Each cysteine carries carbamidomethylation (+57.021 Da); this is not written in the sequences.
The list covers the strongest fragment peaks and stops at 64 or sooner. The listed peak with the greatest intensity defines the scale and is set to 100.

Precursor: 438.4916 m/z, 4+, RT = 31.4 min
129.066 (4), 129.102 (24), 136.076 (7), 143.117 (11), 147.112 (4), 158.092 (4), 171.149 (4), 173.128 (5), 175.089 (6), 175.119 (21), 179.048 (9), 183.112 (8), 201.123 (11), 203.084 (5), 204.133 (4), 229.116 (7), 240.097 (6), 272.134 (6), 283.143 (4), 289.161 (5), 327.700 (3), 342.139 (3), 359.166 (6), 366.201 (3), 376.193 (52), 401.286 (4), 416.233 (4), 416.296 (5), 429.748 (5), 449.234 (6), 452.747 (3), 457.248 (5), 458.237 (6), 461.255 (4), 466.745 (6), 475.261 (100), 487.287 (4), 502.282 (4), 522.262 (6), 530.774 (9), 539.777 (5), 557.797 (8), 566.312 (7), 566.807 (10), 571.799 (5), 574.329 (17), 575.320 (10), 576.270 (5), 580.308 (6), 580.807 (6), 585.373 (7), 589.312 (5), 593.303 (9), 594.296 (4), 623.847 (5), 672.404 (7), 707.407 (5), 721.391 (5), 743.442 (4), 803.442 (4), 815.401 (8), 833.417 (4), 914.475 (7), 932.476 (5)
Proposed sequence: EVLHDKVEQVVVSNR (0.99)
Formula: C75H127N23O25
Calculated monoisotopic mass: 1749.9373 Da
Precursor error: -0.0 ppm
Cleavages seen: 7 of 14
Protein: Heat shock protein HSP90 (TGGT1_288380, A0A125YVB6)
Protein's organism: Toxoplasma gondii
Order not shown by the fragments: E1-V2, L3-Q9
Interpreted peaks: 158.092: y1-NH3, 175.119: y1, 201.123: a2, 229.116: b2, 272.134: y2-NH3, 289.161: y2, 359.166: y3-NH3, 376.193: y3, 457.248: y4-H2O, 458.237: y4-NH3, 466.745: b8-H2O++, 475.261: y4, 530.774: b9-H2O++, 539.777: b9++, 574.329: y5, 576.270: b5-H2O, 580.308: b10-H2O++, 580.807: b10-H2O++ 13C, 589.312: b10++, 803.442: b7-H2O, 932.476: b8-H2O

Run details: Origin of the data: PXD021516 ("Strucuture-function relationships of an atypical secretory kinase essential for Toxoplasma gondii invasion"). Sampled organism(s): Toxoplasma gondii GT1. Cleaved with trypsin. Instrument of acquisition: Q Exactive Plus.